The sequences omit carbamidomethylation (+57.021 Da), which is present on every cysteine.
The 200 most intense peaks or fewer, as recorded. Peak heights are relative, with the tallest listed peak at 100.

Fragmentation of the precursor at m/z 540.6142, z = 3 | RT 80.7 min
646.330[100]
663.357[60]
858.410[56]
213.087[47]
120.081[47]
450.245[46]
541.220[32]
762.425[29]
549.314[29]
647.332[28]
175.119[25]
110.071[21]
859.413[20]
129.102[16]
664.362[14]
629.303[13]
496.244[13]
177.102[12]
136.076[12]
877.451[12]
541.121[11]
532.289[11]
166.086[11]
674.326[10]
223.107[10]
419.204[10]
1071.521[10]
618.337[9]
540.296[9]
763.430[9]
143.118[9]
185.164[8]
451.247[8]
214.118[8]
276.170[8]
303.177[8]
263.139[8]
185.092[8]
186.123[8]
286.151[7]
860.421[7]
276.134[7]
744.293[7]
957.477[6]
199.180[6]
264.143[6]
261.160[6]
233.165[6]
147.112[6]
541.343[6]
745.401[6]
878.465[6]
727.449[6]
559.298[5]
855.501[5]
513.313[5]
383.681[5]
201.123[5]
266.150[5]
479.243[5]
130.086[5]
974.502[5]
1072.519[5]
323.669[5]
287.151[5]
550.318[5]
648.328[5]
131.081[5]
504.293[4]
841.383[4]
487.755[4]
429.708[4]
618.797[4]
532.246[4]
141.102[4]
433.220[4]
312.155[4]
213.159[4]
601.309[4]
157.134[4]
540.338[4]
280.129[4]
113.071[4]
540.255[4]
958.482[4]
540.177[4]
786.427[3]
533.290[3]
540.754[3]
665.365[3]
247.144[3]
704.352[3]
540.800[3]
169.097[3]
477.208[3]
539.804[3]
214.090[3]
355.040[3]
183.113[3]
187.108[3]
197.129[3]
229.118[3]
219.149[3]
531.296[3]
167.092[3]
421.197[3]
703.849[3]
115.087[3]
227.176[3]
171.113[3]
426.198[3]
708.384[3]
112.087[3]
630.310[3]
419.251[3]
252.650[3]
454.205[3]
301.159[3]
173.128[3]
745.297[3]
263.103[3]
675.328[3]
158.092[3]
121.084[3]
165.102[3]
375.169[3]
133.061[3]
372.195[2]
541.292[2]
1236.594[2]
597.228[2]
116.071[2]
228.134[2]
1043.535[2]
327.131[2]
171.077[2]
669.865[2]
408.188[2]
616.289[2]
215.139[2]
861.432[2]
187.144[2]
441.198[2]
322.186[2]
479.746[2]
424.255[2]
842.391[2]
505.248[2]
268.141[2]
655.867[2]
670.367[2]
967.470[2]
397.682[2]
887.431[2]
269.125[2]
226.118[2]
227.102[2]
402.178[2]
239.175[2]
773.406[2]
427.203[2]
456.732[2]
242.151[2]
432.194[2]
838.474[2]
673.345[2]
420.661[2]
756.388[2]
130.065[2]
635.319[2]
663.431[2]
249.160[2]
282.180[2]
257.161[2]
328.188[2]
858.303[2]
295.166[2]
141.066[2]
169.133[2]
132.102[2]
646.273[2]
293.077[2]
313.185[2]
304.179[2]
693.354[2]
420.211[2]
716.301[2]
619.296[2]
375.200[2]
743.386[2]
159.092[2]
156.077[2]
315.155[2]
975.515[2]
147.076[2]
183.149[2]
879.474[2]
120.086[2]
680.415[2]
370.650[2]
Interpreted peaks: 175.119 y1, 303.177 y2, 450.245 y3, 549.314 y4, 663.357 y5, 762.425 y6, 877.451 y7, 974.502 y8, 487.755 y8 2+, 419.204 b3, 532.289 b4, 646.330 b5, 323.669 b5 2+, 743.386 b6, 372.195 b6 2+, 858.410 b7, 429.708 b7 2+, 957.477 b8, 479.243 b8 2+, 1071.521 b9, 158.092 y1-NH3, 286.151 y2-NH3, 433.220 y3-NH3, 745.401 y6-NH3, 287.151 b2-NH3, 402.178 b3-NH3, 629.303 b5-NH3, 315.155 b5-NH3 2+, 841.383 b7-NH3, 421.197 b7-NH3 2+, 504.293 a4, 618.337 a5, 185.092 int. PD-CO, 186.123 int. VN-CO, 201.123 int. DL-CO, 213.087 int. PD, 214.118 int. VN, 219.149 int. VF-CO, 228.134 int. LN, 229.118 int. DL, 247.144 int. VF, 276.134 int. FQ, 312.155 int. PDV, 313.185 int. VNV, 327.131 int. NPD, 375.200 int. VFQ, 426.198 int. NPDV, 112.087 R-NH3 immonium, 120.081 F immonium, 121.084 F immonium M+1, 214.090 int. PD M+1, 304.179 y2 M+1, 420.211 b3 M+1, 451.247 y3 M+1, 479.746 b8 2+ M+1, 533.290 b4 M+1, 550.318 y4 M+1, 630.310 b5-NH3 M+1, 647.332 b5 M+1, 664.362 y5 M+1, 665.365 y5 M+2, 763.430 y6 M+1, 842.391 b7-NH3 M+1, 859.413 b7 M+1, 860.421 b7 M+2, 861.432 b7 M+3, 958.482 b8 M+1, 1072.519 b9 M+1
Sequence: FRDLNPDVNVFQR
Estimated probability: 0.99
Elemental formula: C72H110N22O21
Calculated monoisotopic mass: 1618.8216 Da
Precursor mass error: -0.5 ppm
Share of listed intensity explained: 59%
Bond coverage: 10 of 12
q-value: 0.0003
Source protein: V-type proton ATPase 116 kDa subunit a 1 (ATP6V0A1, Q29466)
Position in protein: 37-49
Protein's organism: Bos taurus
Observed mass: 1618.821 Da
Order not shown by the fragments: F1-D3

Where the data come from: Sample from Bos taurus. The sample: material: rod outer segment membranes. Proteolysis: trypsin. How were the spectra acquired? On Orbitrap Exploris 480, using HCD.